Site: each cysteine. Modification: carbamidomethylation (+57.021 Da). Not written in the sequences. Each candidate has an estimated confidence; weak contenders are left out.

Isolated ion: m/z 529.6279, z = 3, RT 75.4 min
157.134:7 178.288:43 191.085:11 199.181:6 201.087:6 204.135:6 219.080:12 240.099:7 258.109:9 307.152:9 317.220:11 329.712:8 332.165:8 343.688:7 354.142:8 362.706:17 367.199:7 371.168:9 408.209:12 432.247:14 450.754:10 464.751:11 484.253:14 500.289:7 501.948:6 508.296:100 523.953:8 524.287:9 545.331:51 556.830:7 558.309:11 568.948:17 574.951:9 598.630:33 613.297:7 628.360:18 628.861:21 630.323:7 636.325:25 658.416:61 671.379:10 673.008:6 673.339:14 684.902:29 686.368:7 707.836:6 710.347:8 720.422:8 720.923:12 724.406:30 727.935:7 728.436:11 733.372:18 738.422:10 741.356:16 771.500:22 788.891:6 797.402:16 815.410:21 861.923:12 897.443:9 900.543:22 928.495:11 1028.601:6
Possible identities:
1. M[Oxidation]ALE[Methyl]LFKPFIYGK [0.90]
Modifications: oxidation on M1 and methylation on E4 | Chemical formula: C78H119N15O18S | Theoretical neutral mass: 1585.8578 Da | Error: +2.5 ppm | Backbone bonds with an ion: 8 of 12 | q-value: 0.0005 | Protein: DNA-directed RNA polymerase subunit beta' (rpoC, P0A8T8) | Position in protein: 372-384 | Neutral mass: 1585.862 Da
Assigned peaks:
508.30,precursor-CH4SO^3+
724.41,y6
684.90,y11^2+
628.86,y10^2+ isotope
628.36,y10^2+
362.71,y6^2+
720.92,y12^2+ isotope
219.08,b2
191.09,a2
671.38,b6-CH4SO
524.29,precursor-NH3^3+ isotope
332.17,b3
523.95,precursor-NH3^3+
720.42,y12^2+
556.83,y9^2+
500.29,y8^2+
367.20,y3
204.14,y2

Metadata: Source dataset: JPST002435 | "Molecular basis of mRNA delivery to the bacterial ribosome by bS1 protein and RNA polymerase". Sample source (organism): Escherichia coli. Sample details: fraction: peptide SEC fraction 9. The digesting enzyme was trypsin. Setup: Orbitrap Fusion Lumos, HCD.